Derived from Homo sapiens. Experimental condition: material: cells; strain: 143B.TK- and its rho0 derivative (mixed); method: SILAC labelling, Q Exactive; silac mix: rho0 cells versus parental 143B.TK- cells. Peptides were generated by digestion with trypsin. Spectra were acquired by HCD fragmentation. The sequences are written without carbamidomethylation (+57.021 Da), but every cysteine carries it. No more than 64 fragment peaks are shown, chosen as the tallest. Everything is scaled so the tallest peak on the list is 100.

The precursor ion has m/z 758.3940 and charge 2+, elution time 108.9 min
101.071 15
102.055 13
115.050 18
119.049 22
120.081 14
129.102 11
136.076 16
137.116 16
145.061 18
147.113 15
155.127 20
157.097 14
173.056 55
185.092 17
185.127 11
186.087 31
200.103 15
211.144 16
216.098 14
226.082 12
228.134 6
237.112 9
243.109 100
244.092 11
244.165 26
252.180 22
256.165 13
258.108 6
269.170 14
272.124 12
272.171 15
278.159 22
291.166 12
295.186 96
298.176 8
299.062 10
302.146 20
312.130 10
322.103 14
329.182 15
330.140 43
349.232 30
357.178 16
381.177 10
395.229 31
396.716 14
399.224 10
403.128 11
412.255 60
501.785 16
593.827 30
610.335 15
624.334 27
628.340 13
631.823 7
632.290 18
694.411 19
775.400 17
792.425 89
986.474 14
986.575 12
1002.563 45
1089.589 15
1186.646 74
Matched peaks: 147.113 [y1+], 244.165 [y2+], 412.255 [y4+], 624.334 [y6+], 792.425 [y8+], 396.716 [y8++], 1002.563 [y10+], 501.785 [y10++], 1089.589 [y11+], 1186.646 [y12+], 593.827 [y12++], 115.050 [b1+], 186.087 [b2+], 243.109 [b3+], 330.140 [b4+], 129.102 [y1-H2O+], 298.176 [y3-NH3+], 395.229 [y4-NH3+], 775.400 [y8-NH3+], 628.340 [y13-H2O++], 312.130 [b4-H2O+], 302.146 [a4+], 145.061 [int(GS)], 157.097 [int(SP-CO)], 185.092 [int(SP)], 211.144 [int(PL)], 216.098 [int(AGS)], 272.124 [int(SPS)], 381.177 [int(PAPD)]
Peptide call: (+43.01)-AAGSPSPLPAPDPAPK, probability 99%
Monoisotopic mass: 1514.7729 Da
Bond coverage: 11 of 15
From protein: Tether containing UBX domain for GLUT4 (ASPSCR1, Q9BZE9)
Residues: 497-512
Protein's organism: Homo sapiens
Order not fixed by the main ion series: P7-L8, P9-A10, P11-D12, P13-A14